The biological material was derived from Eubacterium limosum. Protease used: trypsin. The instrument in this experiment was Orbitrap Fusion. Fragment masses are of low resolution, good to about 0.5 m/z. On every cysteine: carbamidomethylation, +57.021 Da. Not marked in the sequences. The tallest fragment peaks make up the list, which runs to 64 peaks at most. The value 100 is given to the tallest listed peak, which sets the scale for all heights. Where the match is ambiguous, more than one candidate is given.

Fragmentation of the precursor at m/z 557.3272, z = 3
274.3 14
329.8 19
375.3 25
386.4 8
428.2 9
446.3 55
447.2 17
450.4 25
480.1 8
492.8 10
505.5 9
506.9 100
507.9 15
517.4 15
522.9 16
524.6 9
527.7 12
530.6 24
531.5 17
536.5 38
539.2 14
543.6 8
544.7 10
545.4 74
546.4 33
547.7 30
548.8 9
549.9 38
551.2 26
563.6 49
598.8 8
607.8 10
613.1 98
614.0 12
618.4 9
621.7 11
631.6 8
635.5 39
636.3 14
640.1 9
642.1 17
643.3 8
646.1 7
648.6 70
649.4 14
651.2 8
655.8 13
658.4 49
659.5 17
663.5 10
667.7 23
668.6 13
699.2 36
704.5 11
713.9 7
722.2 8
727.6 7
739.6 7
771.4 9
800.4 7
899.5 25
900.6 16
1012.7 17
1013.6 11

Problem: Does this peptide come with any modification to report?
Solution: Yes (oxidation on M1).

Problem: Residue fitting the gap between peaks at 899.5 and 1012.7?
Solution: The peaks are 113.2 apart, matching leucine or isoleucine (L/I) with residue mass 113.1.

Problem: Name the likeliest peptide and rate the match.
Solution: M(+15.99)AGLKPDAVIIVATVR
How sure: confident

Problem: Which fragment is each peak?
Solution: y2+ = 274.3 | y3+ = 375.3 | y4+ = 446.3 | y5+ = 545.4 | y6+ = 658.4 | y6++ = 329.8 | y7+ = 771.4 | y7++ = 386.4 | b5+ = 517.4 | b8+ = 800.4 | b9+ = 899.5 | b9++ = 450.4 | b10+ = 1012.7 | b10++ = 506.9 | b11++ = 563.6 | b12++ = 613.1 | b13++ = 648.6 | b14++ = 699.2 | b15-H2O++ = 739.6 | y4+ M+1 = 447.2 | y5+ M+1 = 546.4 | y6+ M+1 = 659.5 | b9+ M+1 = 900.6 | b10+ M+1 = 1013.6

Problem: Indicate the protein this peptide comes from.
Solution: Formate--tetrahydrofolate ligase (fhs, A0AAC9QSG9), residues 319 to 334; it is shared, with other genes numbering 3.